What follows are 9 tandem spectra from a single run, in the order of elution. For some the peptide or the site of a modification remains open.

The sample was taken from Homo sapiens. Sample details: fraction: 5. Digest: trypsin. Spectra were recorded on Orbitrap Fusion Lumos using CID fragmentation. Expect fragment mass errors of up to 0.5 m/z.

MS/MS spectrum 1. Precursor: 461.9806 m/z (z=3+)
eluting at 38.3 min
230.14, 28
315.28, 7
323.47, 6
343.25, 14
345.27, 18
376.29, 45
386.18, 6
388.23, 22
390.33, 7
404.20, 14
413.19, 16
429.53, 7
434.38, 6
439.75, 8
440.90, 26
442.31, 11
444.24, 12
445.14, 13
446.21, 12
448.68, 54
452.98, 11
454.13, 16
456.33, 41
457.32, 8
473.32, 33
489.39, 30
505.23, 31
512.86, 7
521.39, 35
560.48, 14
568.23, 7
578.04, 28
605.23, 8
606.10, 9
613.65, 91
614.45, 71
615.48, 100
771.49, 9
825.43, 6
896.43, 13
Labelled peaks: no assignments
Potential peptides: unassigned

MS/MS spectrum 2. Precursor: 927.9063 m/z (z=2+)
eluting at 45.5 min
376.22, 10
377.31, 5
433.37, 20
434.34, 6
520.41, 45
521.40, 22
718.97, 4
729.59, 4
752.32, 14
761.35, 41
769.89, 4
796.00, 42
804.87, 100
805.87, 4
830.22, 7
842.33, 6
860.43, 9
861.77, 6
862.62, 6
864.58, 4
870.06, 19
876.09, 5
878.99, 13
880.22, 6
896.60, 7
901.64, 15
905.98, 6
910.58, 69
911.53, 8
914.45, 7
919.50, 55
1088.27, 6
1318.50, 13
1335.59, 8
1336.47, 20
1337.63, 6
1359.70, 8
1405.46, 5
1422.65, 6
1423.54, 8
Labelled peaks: no assignments
Potential peptides: not identified

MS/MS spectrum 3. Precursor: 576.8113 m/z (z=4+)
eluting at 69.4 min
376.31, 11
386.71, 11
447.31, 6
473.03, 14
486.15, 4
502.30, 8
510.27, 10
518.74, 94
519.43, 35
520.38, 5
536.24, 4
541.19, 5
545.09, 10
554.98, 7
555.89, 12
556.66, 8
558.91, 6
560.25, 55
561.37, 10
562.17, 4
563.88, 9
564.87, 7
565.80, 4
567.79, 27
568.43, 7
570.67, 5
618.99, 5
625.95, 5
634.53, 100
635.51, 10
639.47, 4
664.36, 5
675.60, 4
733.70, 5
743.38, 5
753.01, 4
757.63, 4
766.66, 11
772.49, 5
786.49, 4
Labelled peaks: no assignments
Potential peptides: no reliable match

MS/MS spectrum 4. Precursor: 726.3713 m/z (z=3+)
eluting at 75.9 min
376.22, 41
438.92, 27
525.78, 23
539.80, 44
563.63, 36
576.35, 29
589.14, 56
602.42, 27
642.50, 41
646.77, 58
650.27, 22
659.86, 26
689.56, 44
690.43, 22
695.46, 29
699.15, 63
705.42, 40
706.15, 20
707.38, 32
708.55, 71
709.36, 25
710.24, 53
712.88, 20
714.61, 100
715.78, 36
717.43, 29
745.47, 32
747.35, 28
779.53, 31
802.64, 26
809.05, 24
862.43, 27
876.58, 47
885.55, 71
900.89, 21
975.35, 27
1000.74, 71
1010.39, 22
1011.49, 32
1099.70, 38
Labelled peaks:
539.80,b_8^2
602.42,y_6
646.77,b_10^2
695.46,b_11^2
745.47,b_5
885.55,y_8
1000.74,y_9
1099.70,y_10
Potential peptides: {"[TMT6plex]-ASYGHSM[Oxidation]VVDPWGTVVAR": 0.85, "another sequence or form": 0.15}
Error: -0.8 ppm
Share of listed intensity explained: 24%
Protein's organism: Homo sapiens

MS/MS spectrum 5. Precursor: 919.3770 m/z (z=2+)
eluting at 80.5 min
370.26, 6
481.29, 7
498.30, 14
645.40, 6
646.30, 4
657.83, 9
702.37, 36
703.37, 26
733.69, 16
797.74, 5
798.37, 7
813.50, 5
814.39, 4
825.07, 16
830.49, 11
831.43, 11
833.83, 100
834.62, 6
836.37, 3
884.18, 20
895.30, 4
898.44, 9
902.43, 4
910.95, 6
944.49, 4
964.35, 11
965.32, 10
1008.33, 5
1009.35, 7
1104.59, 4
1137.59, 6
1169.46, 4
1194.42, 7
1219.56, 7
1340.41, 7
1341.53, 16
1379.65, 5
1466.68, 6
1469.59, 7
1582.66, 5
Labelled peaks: no assignments
Potential peptides: not identified

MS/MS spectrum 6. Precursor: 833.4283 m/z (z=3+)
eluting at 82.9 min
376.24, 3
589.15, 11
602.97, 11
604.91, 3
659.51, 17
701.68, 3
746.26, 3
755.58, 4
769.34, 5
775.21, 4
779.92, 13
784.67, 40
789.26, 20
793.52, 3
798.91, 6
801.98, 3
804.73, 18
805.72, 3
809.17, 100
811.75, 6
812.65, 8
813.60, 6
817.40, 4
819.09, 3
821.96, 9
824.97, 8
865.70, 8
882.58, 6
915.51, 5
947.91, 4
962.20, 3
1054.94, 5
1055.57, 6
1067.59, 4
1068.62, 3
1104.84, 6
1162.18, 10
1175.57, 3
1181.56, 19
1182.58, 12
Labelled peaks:
602.97,b_10^2
659.51,b_11^2
769.34,b_6
809.17,y_14^2
824.97,b_14^2
882.58,b_7
1067.59,b_9
1068.62,b_9 isotope
1181.56,y_10
1182.58,y_10 isotope
Potential peptides: {"[TMT6plex]-AAANPDLQGHLPSFQQSAFNR": 0.80, "another sequence or form": 0.20}

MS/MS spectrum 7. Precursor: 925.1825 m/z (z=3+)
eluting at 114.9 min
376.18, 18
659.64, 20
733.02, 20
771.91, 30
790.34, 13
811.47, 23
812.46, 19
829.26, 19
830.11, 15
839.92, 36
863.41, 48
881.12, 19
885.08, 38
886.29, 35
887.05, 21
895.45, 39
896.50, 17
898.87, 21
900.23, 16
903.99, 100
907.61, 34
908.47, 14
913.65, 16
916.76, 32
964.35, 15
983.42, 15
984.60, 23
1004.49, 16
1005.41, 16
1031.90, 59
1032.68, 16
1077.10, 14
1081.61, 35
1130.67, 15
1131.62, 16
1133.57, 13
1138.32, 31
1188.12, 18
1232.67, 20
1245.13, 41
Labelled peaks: no assignments
Potential peptides: unidentified

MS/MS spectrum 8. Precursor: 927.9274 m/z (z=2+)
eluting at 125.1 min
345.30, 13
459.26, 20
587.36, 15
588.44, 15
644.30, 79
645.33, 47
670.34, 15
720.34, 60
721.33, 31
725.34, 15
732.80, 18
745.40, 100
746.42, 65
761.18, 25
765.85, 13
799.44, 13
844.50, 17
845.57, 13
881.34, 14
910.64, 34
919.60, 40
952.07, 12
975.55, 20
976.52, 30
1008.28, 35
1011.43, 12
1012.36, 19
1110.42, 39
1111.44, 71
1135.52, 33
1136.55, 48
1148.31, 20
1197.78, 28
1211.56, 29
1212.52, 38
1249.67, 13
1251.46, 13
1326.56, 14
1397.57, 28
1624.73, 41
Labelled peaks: no assignments
Potential peptides: none found

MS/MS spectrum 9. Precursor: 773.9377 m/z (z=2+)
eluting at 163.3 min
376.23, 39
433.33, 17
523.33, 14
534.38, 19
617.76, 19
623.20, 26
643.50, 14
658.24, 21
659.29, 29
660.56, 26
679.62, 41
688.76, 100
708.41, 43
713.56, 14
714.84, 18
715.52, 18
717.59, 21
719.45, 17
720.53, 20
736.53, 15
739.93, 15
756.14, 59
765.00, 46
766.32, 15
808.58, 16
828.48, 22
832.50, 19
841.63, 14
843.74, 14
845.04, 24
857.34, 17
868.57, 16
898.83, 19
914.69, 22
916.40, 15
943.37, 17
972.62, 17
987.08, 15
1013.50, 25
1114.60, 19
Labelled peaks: no assignments
Potential peptides: no peptide assigned